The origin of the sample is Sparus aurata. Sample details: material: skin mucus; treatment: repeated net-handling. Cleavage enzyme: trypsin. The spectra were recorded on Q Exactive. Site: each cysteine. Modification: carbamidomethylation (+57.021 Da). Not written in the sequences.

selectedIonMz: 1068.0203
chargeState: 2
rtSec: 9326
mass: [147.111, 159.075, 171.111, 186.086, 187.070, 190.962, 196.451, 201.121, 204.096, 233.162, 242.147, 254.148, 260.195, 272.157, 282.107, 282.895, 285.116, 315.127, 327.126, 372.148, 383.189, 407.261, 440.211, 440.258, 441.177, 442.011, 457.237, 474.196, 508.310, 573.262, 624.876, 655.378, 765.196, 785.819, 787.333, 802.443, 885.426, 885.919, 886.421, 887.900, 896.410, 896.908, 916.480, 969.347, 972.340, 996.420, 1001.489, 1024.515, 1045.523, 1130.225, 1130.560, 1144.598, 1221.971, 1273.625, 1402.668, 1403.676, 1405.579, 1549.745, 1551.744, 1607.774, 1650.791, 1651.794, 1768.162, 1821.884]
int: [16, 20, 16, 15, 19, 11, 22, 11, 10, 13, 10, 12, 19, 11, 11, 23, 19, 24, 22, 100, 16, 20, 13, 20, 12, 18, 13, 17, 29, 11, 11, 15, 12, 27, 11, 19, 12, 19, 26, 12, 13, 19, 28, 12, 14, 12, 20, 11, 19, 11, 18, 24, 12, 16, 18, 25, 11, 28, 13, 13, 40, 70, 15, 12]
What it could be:
1) DAQGITFEEVENFFTFLK (very high, 99%)
Modified residues: none
Share of listed intensity explained: 49%
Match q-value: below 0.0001
Protein: Calcium uptake protein 1, mitochondrial (MICU1, A0A671YSS3)
Protein positions: 369-386
Taxon: Sparus aurata
Neutral mass: 2134.026 Da
Order taken from the database: D1-A2
Ion assignments: 372.148 -> b4, 1651.794 -> y13 M+1, 1650.791 -> y13, 508.310 -> y4, 1549.745 -> y12, 916.480 -> y7, 1403.676 -> y11 M+1, 1144.598 -> y9, 315.127 -> b3, 1001.489 -> y17-H2O²⁺, 407.261 -> y3, 159.075 -> a2, 1045.523 -> y8, 802.443 -> y6, 187.070 -> b2, 260.195 -> y2, 1402.668 -> y11, 1273.625 -> y10, 147.111 -> y1, 655.378 -> y5, 254.148 -> int. GIT-H2O, 272.157 -> int. GIT